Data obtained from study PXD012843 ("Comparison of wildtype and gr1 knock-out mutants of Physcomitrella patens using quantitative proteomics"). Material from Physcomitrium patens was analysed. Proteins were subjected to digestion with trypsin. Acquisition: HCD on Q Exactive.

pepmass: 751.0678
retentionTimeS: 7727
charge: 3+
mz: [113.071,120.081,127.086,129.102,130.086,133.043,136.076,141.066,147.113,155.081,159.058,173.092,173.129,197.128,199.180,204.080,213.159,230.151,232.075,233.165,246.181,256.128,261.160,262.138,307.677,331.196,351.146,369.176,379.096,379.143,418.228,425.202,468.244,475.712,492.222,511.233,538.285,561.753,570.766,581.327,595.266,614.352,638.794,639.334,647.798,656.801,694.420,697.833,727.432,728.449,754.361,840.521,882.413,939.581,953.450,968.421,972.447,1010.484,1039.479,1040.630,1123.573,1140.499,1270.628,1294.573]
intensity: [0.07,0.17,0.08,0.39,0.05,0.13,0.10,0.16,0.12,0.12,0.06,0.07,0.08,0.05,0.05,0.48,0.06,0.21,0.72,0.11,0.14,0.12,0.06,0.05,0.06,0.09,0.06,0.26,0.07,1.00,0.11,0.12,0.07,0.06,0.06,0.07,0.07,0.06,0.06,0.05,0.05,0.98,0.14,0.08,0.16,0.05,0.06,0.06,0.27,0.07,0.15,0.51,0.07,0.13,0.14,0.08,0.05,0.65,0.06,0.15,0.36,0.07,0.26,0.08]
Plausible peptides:
#1 TKYDSSANTATATVIIPVGDVK | near certain
Elemental formula: C98H163N25O35
Mass error: +3.2 ppm
Matched intensity: 43%
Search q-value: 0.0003
Protein: Outer envelope pore protein 24, chloroplastic (LOC112286975, A9SX44)
Residues: 8-29
Taxon: Physcomitrium patens
Peak identities: y1 = 147.113 | y2 = 246.181 | y4 = 418.228 | y6 = 614.352 | y6^2 = 307.677 | y7 = 727.432 | y8 = 840.521 | y9 = 939.581 | y10 = 1040.630 | b2 = 230.151 | b5 = 595.266 | b9 = 968.421 | b10 = 1039.479 | b11 = 1140.499 | b11^2 = 570.766 | b13^2 = 656.801 | y1-H2O = 129.102 | y1-NH3 = 130.086 | b9-H2O^2 = 475.712 | b10-H2O^2 = 511.233 | b11-H2O^2 = 561.753 | b13-H2O = 1294.573 | b13-H2O^2 = 647.798 | b14-NH3^2 = 697.833 | b15-NH3^2 = 754.361 | int. PVGD = 369.176 | int. PVGDV = 468.244 | imm(Y) = 136.076
Apparently also in the isolation window: C(cam)AFLGAQDTLYDK (2+), giving b2 = 232.075 | y2 = 262.138 | b3 = 379.143 | y3 = 425.202 | y4 = 538.285 | y5 = 639.334 | y7 = 882.413 | y8 = 953.450 | y11 = 1270.628